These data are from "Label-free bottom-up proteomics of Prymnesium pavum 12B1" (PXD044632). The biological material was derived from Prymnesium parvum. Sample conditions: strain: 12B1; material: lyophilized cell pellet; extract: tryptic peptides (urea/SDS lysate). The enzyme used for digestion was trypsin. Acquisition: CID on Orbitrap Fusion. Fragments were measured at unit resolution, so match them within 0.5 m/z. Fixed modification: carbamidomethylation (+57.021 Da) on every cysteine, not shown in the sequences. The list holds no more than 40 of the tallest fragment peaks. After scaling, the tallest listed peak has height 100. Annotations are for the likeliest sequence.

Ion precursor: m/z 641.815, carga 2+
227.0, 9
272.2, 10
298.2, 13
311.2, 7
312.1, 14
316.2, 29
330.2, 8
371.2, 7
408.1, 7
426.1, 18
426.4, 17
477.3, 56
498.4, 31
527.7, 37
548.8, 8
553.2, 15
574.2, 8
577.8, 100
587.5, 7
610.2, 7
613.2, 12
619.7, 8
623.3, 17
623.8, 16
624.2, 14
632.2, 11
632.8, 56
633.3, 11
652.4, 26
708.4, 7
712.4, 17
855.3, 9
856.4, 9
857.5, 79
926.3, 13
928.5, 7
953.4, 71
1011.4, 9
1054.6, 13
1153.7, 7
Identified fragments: b3-H2O (312.1); b3 (330.2); y8²⁺ (477.3); y9²⁺ (527.7); y4 (553.2); b6-H2O (613.2); parent-H2O²⁺ (632.8); y5 (652.4); b7-H2O (712.4); y8 (953.4); y9 (1054.6); y10 (1153.7)
Best match: EVTPGFVYDQK (near certain)
Formula: C59H87N13O19 | Monoisotopic mass: 1281.6241 Da | Matched intensity: 41% | Bond coverage: 5 of 10 | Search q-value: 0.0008 | Organism: Prymnesium parvum | Measured neutral mass: 1281.615 Da | Order not fixed by the main ion series: P4-F6, Y8-K11